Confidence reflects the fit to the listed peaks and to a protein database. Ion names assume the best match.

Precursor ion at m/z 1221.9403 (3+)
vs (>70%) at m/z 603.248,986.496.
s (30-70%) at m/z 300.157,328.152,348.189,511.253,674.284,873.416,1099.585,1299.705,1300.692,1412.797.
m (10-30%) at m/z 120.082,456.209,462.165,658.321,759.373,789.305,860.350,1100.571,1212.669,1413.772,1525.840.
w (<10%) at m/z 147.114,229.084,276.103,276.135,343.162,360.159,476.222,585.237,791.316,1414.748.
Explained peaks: 147.114: y1 | 348.189: y3 | 511.253: y4 | 658.321: y5 | 759.373: y6 | 873.416: y7 | 986.496: y8 | 1099.585: y9 | 1212.669: y10 | 1299.705: y11 | 1412.797: y12 | 229.084: b2 | 328.152: b3 | 456.209: b4 | 603.248: b5 | 674.284: b6 | 789.305: b7 | 860.350: b8 | 585.237: b5-H2O | 300.157: a3 | 276.103: internal-QM(ox) | 276.135: internal-FQ | 343.162: internal-DVQ | 462.165: internal-QM(ox)AD | 120.082: immonium F
Suggested sequence: (ac)-ADVQM(ox)ADAETFAFQAEINQLLSLIINTFYSNK (0.99)
Modified residues: acetylation on the N-terminus and oxidation on M5
Precursor error: +4.8 ppm
Share of listed intensity explained: 85%
Cleavages seen: 18 of 31
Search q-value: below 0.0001
Order taken from the database: A1-D2, E9-L20, S30-N31

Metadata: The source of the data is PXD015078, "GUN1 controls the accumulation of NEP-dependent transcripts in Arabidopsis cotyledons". Sample organism: Arabidopsis thaliana. Experimental condition: strain: Col-0; genotype: wild type; material: seedlings (cotyledons); treatment: none (no lincomycin); time: 6 days after sowing; extract: soluble protein fraction. Proteins were cut into peptides with trypsin. For these measurements the instrument was Q Exactive.